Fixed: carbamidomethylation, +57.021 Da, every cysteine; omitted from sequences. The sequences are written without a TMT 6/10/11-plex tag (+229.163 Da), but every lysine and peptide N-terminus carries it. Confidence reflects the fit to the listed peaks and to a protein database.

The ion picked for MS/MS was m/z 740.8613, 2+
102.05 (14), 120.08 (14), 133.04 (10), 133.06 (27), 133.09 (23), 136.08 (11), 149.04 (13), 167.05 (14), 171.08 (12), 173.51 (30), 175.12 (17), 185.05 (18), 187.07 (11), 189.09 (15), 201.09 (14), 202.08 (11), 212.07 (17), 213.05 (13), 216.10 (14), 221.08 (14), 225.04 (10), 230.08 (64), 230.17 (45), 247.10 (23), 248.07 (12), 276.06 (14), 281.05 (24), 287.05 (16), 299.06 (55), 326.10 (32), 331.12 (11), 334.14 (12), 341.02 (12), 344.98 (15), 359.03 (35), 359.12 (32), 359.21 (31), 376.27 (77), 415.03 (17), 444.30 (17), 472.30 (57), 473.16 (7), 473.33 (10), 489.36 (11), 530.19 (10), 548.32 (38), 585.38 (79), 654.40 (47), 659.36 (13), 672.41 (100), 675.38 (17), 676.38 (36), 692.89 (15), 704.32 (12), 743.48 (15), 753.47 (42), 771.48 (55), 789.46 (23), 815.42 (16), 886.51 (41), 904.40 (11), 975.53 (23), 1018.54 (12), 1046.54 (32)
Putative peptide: EILSVDCSTNN
Probability correct: 99%
PTMs: only the fixed ones
Precursor error: +0.2 ppm
Intensity explained: 46%
Bonds covered: 9 of 10
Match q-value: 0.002
Source protein: Clusterin (CLU, P10909)
Taxon: Homo sapiens
Cleavage: one end was not made by the enzyme
Labelled peaks: Imm-E = 102.05; Imm-C(cam) = 133.04; y1 = 133.06; y2-NH3 = 230.08; tag ion = 230.17; y2 = 247.10; y3-NH3 = 331.12; b1 = 359.21; a2 = 444.30; b2 = 472.30; b3 = 585.38; b4-H2O = 654.40; b4 = 672.41; a5 = 743.48; b5-H2O = 753.47; b5 = 771.48; b6 = 886.51; a7 = 1018.54; b7 = 1046.54

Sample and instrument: Sampled organism(s): Homo sapiens. The sample: material: pituitary tumour tissue; clinical group: non-functioning pituitary tumour; extract: TiO2 phosphopeptide enrichment; tmt channels: non-invasive/non-recurrent (126), invasive (127, 129), recurrent (130); fraction: bRPLC fraction 2. For digestion, trypsin was used. Data were collected with HCD fragmentation on LTQ Orbitrap.